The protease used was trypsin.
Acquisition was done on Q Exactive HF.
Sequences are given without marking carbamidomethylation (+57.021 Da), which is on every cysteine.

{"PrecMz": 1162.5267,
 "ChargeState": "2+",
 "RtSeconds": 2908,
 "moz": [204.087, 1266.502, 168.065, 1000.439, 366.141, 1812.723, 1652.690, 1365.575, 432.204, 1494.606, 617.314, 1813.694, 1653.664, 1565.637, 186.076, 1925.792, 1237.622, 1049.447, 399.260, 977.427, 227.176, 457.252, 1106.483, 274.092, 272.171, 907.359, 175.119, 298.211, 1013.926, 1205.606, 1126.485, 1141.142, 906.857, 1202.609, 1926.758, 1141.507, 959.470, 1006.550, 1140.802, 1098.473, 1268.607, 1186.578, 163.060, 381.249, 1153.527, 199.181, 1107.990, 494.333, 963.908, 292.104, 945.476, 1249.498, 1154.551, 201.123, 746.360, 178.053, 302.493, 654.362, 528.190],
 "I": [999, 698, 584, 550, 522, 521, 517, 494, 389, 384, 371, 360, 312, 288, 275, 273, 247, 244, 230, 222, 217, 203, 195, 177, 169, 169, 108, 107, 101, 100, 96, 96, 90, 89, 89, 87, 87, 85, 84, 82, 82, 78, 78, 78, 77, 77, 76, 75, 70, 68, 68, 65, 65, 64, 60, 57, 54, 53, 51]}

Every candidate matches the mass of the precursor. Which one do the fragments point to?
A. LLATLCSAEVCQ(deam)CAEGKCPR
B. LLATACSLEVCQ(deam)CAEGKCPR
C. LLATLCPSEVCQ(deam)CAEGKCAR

Candidate A, LLATLCSAEVCQ(deam)CAEGKCPR.

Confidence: near certain, 99%
Matched peaks: y(1) 175.12 | y(2) 272.17 | y(3) 432.20 | y(5) 617.31 | y(6) 746.36 | y(8) 977.43 | y(9) 1106.48 | y(10) 1266.50 | y(11) 1365.58 | y(12) 1494.61 | y(13) 1565.64 | y(14) 1652.69 | y(15) 1812.72 | y(15)²⁺ 906.86 | y(16) 1925.79 | y(17)²⁺ 1013.93 | y(18)²⁺ 1049.45 | b(2) 227.18 | b(3) 298.21 | b(4) 399.26 | b(9) 959.47 | y(10)-NH3 1249.50 | b(4)-H2O 381.25 | b(5)-H2O 494.33 | b(6)-H2O 654.36 | a(2) 199.18 | precursor-H2O²⁺ 1153.53 | y(15)²⁺ 13C 907.36